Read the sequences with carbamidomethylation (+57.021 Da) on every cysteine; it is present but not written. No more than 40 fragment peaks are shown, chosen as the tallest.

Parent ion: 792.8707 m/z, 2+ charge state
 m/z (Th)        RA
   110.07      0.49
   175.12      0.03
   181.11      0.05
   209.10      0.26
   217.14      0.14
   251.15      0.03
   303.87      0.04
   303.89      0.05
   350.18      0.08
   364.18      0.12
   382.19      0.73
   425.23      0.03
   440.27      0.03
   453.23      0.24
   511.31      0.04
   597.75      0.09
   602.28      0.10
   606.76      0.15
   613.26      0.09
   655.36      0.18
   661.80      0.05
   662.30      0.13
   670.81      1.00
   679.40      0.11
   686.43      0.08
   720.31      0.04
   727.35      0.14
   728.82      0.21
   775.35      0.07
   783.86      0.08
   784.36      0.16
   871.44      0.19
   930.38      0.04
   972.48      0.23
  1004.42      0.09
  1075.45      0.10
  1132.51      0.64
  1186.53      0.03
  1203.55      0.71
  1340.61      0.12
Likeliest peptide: MLHACTSEGSAHRK (near certain)
Mods: only the fixed ones
Intensity explained: 84%
Fragment ions: 670.81 -> y12^2; 382.19 -> b3; 1203.55 -> y11; 1132.51 -> y10; 110.07 -> immonium H; 209.10 -> int(HA); 453.23 -> b4; 972.48 -> y9; 871.44 -> y8; 655.36 -> y6; 784.36 -> parent-NH3^2; 217.14 -> a2; 727.35 -> y13^2; 662.30 -> y12-NH3^2; 1340.61 -> y12; 364.18 -> b3-H2O; 602.28 -> y11^2; 613.26 -> b5; 783.86 -> parent-H2O^2; 181.11 -> int(HA-CO); 661.80 -> y12-H2O^2; 511.31 -> y4; 930.38 -> b8; 425.23 -> a4; 251.15 -> int(LH); 1186.53 -> y11-NH3; 440.27 -> y3

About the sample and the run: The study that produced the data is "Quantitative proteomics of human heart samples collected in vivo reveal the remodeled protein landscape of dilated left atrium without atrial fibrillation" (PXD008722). Biological source: Homo sapiens. Recorded for this sample: material: right atrium biopsy; clinical group: mitral valve regurgitation; fraction: 4. The proteins had been digested by trypsin. Spectra from Q Exactive, fragmentation method HCD.